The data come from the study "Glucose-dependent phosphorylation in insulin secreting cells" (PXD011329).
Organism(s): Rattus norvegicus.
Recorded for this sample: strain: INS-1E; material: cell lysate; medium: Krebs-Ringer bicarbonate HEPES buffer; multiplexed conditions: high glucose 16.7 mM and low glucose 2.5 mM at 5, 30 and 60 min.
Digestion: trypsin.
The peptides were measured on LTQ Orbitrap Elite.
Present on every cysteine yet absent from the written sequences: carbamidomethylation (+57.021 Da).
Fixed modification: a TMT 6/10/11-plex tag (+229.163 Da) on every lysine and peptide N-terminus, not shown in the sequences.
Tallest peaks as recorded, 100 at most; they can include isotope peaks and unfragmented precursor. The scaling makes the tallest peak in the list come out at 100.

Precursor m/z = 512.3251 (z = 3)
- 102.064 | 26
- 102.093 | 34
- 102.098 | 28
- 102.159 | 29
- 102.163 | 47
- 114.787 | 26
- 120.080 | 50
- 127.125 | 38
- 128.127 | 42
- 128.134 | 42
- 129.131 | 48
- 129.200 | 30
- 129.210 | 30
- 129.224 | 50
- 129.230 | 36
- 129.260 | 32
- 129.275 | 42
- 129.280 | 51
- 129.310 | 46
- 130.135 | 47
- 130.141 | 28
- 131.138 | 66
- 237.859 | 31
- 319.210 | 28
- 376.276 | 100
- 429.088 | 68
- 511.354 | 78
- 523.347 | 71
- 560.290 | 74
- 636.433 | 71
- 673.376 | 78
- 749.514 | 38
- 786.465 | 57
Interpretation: DTNLLILFK (99%)
Modified residues: only the fixed ones | Share of listed intensity explained: 54% | Bond coverage: 6 of 8 | Precursor neutral mass: 1533.953 Da
Ions assigned:
* 376.276 = y1+
* 523.347 = y2+
* 636.433 = y3+
* 749.514 = y4+
* 560.290 = b3+
* 673.376 = b4+
* 786.465 = b5+
* 120.080 = imm F
* 127.125 = reporter ion
* 128.127 = reporter ion
* 128.134 = reporter ion
* 129.131 = reporter ion
* 130.135 = reporter ion
* 130.141 = reporter ion
* 131.138 = reporter ion